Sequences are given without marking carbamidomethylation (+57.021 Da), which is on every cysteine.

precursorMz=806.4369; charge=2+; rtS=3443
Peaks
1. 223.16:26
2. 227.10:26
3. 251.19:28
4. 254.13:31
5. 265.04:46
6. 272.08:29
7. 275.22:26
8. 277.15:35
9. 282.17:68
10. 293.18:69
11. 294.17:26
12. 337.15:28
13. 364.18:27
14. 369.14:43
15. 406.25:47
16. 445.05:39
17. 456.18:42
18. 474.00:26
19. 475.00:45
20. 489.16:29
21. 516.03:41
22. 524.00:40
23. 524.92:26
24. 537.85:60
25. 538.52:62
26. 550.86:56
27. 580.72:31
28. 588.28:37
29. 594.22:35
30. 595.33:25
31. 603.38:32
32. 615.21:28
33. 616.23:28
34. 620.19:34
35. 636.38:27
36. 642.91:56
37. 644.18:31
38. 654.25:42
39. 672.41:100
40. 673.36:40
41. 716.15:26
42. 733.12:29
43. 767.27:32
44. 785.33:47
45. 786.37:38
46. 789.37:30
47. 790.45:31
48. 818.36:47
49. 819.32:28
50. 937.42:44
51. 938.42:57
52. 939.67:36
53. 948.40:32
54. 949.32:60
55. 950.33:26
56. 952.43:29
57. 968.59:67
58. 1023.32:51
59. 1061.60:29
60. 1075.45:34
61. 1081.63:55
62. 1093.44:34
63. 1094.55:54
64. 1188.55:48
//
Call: EYLLAAYSLIAEGAK [highly likely, 90%]
PTMs: none
Formula: C75H118N16O23
Error: +2.3 ppm
Source protein: SPbeta prophage-derived uncharacterized protein YorB (yorB, O31911)
Organism: Bacillus subtilis
Order taken from the database: E1-Y2, A5-L9, I10-E12, G13-K15
Matched peaks: y3 at 275.22; y6 at 588.28; y11 at 1093.44; b2 at 293.18; b3 at 406.25; y14-H2O++ at 733.12; a2 at 265.04

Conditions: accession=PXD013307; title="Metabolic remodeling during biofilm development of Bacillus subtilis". This one is from Bacillus subtilis subsp. subtilis NCIB 3610 = ATCC 6051 = DSM 10. Experimental condition: strain: NCIB 3610; material: pellicle biofilm cells; time: 32 h. The protease here was trypsin. These are HCD spectra. Fragment m/z values are accurate only to about 0.5.